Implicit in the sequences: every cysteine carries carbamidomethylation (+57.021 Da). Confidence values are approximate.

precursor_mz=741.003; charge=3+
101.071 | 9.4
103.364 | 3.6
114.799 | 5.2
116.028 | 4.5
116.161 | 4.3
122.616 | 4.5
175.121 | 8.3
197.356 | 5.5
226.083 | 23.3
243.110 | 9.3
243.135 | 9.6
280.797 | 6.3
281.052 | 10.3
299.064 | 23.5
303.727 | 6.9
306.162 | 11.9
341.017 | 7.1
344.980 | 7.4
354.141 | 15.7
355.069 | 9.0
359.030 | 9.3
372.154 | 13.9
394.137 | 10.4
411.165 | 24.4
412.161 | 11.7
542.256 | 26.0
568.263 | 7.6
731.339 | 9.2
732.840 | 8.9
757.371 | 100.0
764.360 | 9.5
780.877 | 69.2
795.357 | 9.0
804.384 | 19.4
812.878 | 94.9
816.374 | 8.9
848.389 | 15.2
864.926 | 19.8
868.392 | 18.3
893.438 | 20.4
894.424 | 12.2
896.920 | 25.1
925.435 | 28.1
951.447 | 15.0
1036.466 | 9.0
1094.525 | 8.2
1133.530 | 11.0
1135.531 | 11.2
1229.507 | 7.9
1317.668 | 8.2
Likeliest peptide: ENQGPAPQGMIM(+15.99)GHPPQEMR (confidence 55%); alternatively ENQGPAPQGM(+15.99)IMGHPPQEMR (confidence 40%)
From protein: pre-mRNA 3' end processing protein WDR33 (WDR33, Q9C0J8)
Residues: 792-811
Taxon: Homo sapiens
Neutral mass: 2219.987 Da
Fragment ions (top candidate): 101.071 [imm Q] | 175.121 [y1] | 226.083 [b2-H2O] | 243.110 [int. NQ] | 306.162 [y2] | 354.141 [b3-H2O] | 372.154 [b3] | 411.165 [b4-H2O] | 732.840 [b14++] | 757.371 [y6] | 764.360 [y13++] | 780.877 [y14-CH4SO++] | 804.384 [b8-H2O] | 812.878 [y14++] | 848.389 [y15++] | 864.926 [y16-CH4SO++] | 893.438 [y17-CH4SO++] | 894.424 [y7] | 896.920 [y16++] | 925.435 [y17++] | 951.447 [y8]

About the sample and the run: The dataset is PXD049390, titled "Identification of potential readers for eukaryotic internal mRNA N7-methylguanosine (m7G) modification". The sample was sourced from Homo sapiens. Sample conditions: strain: HepG2; material: cell lysate; extract: biotinylated RNA probe streptavidin pull-down; fraction: gel band 02. Digestion was done with trypsin. Instrument for these spectra: Orbitrap Fusion Lumos.